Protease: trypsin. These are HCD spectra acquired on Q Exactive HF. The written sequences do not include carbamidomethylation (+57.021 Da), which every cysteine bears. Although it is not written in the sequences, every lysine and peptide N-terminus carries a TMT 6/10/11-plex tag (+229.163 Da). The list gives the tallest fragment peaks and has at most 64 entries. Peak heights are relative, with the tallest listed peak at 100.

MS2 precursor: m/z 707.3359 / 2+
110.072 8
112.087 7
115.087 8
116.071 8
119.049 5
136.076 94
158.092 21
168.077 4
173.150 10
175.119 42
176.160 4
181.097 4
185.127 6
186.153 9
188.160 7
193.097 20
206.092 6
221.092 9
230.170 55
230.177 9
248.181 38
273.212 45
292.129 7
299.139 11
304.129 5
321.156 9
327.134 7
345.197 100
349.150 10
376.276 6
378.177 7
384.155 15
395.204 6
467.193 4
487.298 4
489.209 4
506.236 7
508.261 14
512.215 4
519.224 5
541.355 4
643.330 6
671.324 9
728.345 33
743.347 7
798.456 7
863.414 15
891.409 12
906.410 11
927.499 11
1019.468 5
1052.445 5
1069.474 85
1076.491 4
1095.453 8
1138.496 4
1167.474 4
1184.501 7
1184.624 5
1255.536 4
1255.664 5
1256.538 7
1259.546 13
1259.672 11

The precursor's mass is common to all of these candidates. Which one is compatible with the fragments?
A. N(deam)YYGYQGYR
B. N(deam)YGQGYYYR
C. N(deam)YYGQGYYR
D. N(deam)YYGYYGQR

Select A (N(deam)YYGYQGYR).

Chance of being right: 99%
Annotated peaks: 112.087 = immonium R-NH3, 136.076 = immonium Y, 158.092 = y(1)-NH3, 175.119 = y(1), 193.097 = internal-YG-CO, 221.092 = internal-YG, 230.170 = intact tag, 292.129 = internal-YQ, 299.139 = internal-YY-CO, 321.156 = y(2)-NH3, 327.134 = internal-YY, 345.197 = b(1), 349.150 = internal-GYQ, 378.177 = y(3)-NH3, 384.155 = internal-YYG, 395.204 = y(3), 506.236 = y(4)-NH3, 508.261 = b(2), 512.215 = internal-YGYQ, 643.330 = a(3), 671.324 = b(3), 728.345 = b(4), 743.347 = y(6), 863.414 = a(5), 891.409 = b(5), 906.410 = y(7), 1019.468 = b(6), 1052.445 = y(8)-NH3, 1069.474 = y(8), 1076.491 = b(7)